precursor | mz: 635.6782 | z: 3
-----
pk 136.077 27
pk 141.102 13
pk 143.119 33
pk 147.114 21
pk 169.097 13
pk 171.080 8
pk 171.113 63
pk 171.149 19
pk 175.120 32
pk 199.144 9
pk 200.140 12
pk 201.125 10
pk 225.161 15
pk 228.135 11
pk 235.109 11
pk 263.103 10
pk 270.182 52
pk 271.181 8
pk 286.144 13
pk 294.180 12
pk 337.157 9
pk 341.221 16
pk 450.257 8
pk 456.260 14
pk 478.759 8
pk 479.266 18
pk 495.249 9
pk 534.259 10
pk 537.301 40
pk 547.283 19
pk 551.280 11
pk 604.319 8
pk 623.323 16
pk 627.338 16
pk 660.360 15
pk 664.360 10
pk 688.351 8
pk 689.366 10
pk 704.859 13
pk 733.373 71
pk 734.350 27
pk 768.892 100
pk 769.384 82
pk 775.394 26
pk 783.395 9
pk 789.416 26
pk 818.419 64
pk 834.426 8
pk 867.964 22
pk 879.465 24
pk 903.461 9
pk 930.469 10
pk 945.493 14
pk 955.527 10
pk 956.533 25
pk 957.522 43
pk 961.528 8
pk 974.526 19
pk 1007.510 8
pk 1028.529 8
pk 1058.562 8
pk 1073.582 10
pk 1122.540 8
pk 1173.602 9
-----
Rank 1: VAVVAGYGDVGKGC[Propionamide]AQALR
Chance of being right: 70%
Other possibilities: none in contention
Neutral mass: 1904.013 Da
Peak annotations: {"136.077": "immonium Y", "143.119": "a2", "171.113": "b2", "171.149": "VV-CO internal", "175.120": "y1", "199.144": "VV internal", "228.135": "VAG internal", "270.182": "b3", "271.181": "y2-NH3", "341.221": "AVVA internal", "537.301": "y10^2", "623.323": "y12^2", "660.360": "b7", "704.859": "y13^2", "733.373": "y14^2", "768.892": "y15^2", "789.416": "y7", "818.419": "y16^2", "867.964": "y17^2", "903.461": "y18^2", "974.526": "y9", "1073.582": "y10"}

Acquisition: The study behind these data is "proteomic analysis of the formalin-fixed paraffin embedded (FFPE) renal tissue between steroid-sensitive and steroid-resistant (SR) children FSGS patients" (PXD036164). The sample material stems from Homo sapiens. Digestion protease: trypsin. How were the spectra acquired? On Q Exactive HF, using HCD.